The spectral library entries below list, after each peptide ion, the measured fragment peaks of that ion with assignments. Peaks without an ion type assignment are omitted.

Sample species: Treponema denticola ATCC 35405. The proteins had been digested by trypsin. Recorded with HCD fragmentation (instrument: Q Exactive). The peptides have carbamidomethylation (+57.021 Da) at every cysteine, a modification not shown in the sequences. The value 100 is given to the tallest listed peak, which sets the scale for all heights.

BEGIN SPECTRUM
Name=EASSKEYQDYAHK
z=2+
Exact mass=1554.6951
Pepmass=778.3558
m/z	intensity [%]	label
129.102	100.0	y1-18
130.086	9.8	y1-17
136.076	15.8	imm Y
147.113	17.1	y1
159.076	2.1	internal-AS
173.092	20.9	a2
181.109	2.4	internal-AH-28
183.077	11.3	b2-18
198.124	8.9	internal-SK-18
201.086	16.5	b2
209.103	17.1	internal-AH
216.134	19.7	internal-SK
244.093	1.7	internal-QD
266.161	29.5	y2-18
267.145	4.3	y2-17
270.108	15.9	b3-18
279.096	1.6	internal-DY
284.172	41.7	y2
288.119	2.3	b3
292.131	1.9	internal-YQ
303.166	4.9	internal-SSK
327.167	1.9	internal-SKE-18
338.182	2.1	y3-17
345.177	2.0	internal-SKE
350.137	1.8	internal-DYA
355.209	17.0	y3
357.141	6.0	b4-18
372.168	8.0	internal-YAH
407.156	5.7	internal-YQD
432.210	4.6	internal-SSKE
485.236	2.6	b5-18
503.247	1.8	b5
518.272	19.7	y4
591.281	5.2	y9(2+)
614.276	15.6	b6-18
632.286	7.7	b6
633.301	13.8	y5
678.312	2.3	y11(2+)
743.346	2.6	y6-18
744.329	5.9	y6-17
761.354	6.7	y6
769.350	8.3	parent-18(2+)
795.357	2.5	b7
906.413	2.0	y7-18
924.419	24.6	y7
1020.423	5.4	b9-18
1035.457	14.5	y8-18
1038.440	6.3	b9
1053.463	21.1	y8
1181.549	5.7	y9
1268.603	1.7	y10
END SPECTRUM
How sure: 99%

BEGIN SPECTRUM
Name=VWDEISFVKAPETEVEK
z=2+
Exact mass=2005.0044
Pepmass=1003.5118
m/z	intensity [%]	label
120.081	11.6	imm F
129.102	44.7	y1-18
130.086	19.7	y1-17
147.113	25.3	y1
159.092	27.4	imm W
201.124	10.3	internal-IS
207.113	6.1	internal-SF-28
215.139	4.6	internal-EI-28
217.082	5.1	internal-DE-28
227.103	12.6	internal-PE
228.170	6.3	internal-VK
229.118	8.3	internal-EV
231.098	8.9	internal-ET
235.108	12.9	internal-SF
243.134	6.6	internal-EI
245.077	30.2	internal-DE
258.142	16.7	y2-18
258.161	26.1	a2
276.156	23.0	y2
286.155	56.9	b2
298.140	5.3	internal-APE
302.113	32.5	internal-WD
310.140	6.5	internal-PET-18
316.168	4.7	internal-SFV-18
328.151	13.0	internal-PET
334.176	10.1	internal-SFV
358.161	20.4	internal-DEI
375.224	19.2	y3
401.182	65.0	b3
431.157	40.1	internal-WDE
445.196	6.3	internal-DEIS
457.190	24.9	internal-PETE
486.258	4.4	y4-18
502.232	16.8	a4
504.268	8.6	y4
530.225	41.2	b4
544.240	9.3	internal-WDEI
556.262	20.7	internal-PETEV
605.315	22.9	y5
615.316	6.6	a5
643.307	7.9	b5
685.306	13.7	internal-PETEVE
712.330	5.0	b6-18
730.343	4.6	b6
813.400	9.9	y7-18
831.410	100.0	y7
859.401	4.8	b7-18
877.408	4.5	b7
884.437	15.0	y8-18
902.448	53.9	y8
976.480	4.6	b8
1012.527	4.6	y9-18
1030.543	41.6	y9
1129.613	21.6	y10
1157.602	5.1	b10-18
1175.611	12.9	b10
1276.683	14.8	y11
1363.714	35.9	y12
1476.793	5.1	y13
1720.864	6.4	y15
END SPECTRUM
How sure: 99%

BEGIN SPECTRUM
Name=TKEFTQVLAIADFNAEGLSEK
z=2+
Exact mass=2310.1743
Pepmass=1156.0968
m/z	intensity [%]	label
120.081	30.6	imm F
129.102	93.3	y1-18
130.086	14.9	y1-17
147.113	30.0	y1
185.129	16.0	internal-LA
186.089	11.0	internal-NA
212.103	14.6	internal-TQ-18
212.139	13.7	b2-18
213.123	9.7	b2-17
228.135	12.2	internal-QV
230.114	30.0	internal-TQ
230.150	55.5	b2
249.123	15.2	internal-FT
258.145	31.3	y2-18
262.119	9.9	internal-FN
276.156	11.9	y2
277.118	13.5	internal-EF
297.120	27.9	internal-NAE-18
300.155	11.5	internal-IAD
315.130	38.6	internal-NAE
329.183	17.1	internal-TQV
341.183	32.4	b3-18
359.196	49.3	b3
363.188	60.9	y3
377.183	16.9	internal-FTQ
448.183	13.0	internal-ADFN
533.294	100.0	y5
589.297	13.5	b5-18
607.311	11.9	b5
644.325	16.4	y6-18
662.335	50.6	y6
717.362	12.7	b6-18
733.375	50.8	y7
735.370	20.8	b6
806.443	12.2	a7
816.427	17.2	b7-18
817.415	9.6	b7-17
834.439	27.6	b7
847.417	31.3	y8
947.521	17.0	b8
994.486	49.7	y9
1018.559	21.2	b9
1109.511	34.4	y10
1131.651	11.3	b10
1180.549	71.5	y11
1293.634	41.4	y12
1364.672	56.1	y13
1477.754	52.1	y14
1576.823	19.6	y15
END SPECTRUM
How sure: 99%

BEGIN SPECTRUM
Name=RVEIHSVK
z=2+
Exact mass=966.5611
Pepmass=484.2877
m/z	intensity [%]	label
129.102	100.0	y1-18
129.112	2.0	a1
130.086	46.1	y1-17
147.113	61.7	y1
207.089	1.7	internal-HS-18
223.156	5.5	internal-IH-28
225.099	5.6	internal-HS
246.181	10.2	y2
251.150	10.5	internal-IH
309.672	5.1	b5-17(2+)
318.185	81.3	b5(2+)
333.213	13.9	y3
338.183	2.1	internal-IHS
352.696	76.1	b6-18(2+)
357.225	4.6	a3
361.701	60.7	b6(2+)
368.194	5.9	b3-17
380.191	3.1	internal-EIH
385.219	35.9	b3
402.227	3.6	b7-18(2+)
411.237	2.2	b7(2+)
475.281	6.7	parent-18(2+)
481.280	4.7	b4-17
498.304	60.1	b4
607.369	18.0	a5
618.338	4.0	b5-17
635.364	19.7	b5
694.404	10.0	a6
704.384	12.1	b6-18
722.396	15.5	b6
793.468	18.4	a7
821.465	4.5	b7
END SPECTRUM
How sure: 98%